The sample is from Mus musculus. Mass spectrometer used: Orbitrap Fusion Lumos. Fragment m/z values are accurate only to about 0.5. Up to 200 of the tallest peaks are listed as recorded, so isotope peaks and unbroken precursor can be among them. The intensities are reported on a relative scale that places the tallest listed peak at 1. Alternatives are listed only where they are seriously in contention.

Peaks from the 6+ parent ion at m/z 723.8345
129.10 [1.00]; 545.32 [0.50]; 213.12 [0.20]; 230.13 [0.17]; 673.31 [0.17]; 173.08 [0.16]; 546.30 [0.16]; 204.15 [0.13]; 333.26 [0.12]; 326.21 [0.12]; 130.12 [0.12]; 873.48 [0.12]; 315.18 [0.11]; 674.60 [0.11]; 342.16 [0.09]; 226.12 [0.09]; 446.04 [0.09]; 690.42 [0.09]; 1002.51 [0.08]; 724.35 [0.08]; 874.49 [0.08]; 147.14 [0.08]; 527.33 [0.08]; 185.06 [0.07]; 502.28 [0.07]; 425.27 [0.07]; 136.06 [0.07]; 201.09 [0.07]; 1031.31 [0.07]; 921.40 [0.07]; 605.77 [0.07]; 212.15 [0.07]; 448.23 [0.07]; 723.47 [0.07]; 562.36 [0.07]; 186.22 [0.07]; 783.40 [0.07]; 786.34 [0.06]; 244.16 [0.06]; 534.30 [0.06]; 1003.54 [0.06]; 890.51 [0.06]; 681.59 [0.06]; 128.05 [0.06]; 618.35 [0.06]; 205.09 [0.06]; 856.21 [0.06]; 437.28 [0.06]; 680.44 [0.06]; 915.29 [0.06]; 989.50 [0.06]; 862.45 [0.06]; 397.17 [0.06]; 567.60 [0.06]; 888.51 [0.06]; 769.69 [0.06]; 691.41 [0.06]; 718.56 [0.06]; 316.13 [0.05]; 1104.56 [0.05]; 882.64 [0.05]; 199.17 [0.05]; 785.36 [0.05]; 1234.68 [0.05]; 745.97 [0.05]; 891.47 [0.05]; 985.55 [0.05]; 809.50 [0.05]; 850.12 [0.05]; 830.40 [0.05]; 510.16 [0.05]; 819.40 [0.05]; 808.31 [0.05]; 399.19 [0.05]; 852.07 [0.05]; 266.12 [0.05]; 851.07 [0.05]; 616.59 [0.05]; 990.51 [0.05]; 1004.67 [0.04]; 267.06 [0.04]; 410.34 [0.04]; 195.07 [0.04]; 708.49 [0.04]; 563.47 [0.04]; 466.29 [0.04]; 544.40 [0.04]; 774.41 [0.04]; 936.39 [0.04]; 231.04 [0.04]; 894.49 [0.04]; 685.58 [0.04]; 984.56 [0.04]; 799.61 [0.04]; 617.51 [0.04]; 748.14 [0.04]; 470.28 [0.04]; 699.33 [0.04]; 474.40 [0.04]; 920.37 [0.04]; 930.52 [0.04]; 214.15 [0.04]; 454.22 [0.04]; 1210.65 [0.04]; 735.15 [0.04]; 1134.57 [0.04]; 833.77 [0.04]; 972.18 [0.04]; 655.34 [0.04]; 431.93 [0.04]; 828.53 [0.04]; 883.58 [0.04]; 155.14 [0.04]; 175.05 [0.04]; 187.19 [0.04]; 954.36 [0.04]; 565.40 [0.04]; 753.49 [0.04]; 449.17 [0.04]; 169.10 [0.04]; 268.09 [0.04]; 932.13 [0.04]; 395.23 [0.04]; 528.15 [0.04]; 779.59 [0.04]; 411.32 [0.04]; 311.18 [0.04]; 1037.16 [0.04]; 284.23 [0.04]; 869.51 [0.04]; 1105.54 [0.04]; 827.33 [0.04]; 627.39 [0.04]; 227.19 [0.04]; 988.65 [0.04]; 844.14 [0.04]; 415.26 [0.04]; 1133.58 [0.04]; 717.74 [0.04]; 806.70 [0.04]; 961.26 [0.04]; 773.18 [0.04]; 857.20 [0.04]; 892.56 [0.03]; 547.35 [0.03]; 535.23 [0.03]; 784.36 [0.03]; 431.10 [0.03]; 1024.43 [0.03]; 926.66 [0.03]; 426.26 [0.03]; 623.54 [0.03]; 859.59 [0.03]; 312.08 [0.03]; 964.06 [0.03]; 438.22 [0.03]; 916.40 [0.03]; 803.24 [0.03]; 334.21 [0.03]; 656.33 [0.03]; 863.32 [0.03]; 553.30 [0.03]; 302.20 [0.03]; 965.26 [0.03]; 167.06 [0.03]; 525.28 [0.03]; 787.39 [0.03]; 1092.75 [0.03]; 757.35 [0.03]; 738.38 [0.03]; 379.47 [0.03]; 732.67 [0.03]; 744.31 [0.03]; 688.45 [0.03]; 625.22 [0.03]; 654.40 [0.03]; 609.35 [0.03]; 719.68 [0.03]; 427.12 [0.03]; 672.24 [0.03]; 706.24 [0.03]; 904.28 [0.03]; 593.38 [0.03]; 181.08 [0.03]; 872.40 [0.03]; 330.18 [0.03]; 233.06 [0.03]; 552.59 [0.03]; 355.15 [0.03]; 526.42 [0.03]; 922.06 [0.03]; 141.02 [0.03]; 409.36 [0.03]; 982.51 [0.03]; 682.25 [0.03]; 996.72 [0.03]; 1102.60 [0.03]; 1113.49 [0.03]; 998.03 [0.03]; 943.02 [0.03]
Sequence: VTKPDLVHQEAVDKEES(ph)YESSGEHESLTMESLKPDEGK, 35% / VTKPDLVHQEAVDKEESYES(ph)SGEHESLTMESLKPDEGK, 20% / VTKPDLVHQEAVDKEESY(ph)ESSGEHESLTMESLKPDEGK, 15% / VTKPDLVHQEAVDKEESYESS(ph)GEHESLTMESLKPDEGK, 15%
Fragment ions under the best match:
y1-H2O+	129.10
Imm-Y	136.06
y1+	147.14
a2+	173.08
b2+	201.09
y2+	204.15
y3-H2O+	315.18
y3+	333.26
b8++	446.04
y4+	448.23
y5+	545.32
y5+ M+1	546.30
b6+	654.40
y6+	673.31
y12++	674.60
b7+	753.49
y8+	873.48
y8+ M+1	874.49
b8+	890.51
y9+	1002.51
y9+ M+1	1003.54
y10+	1133.58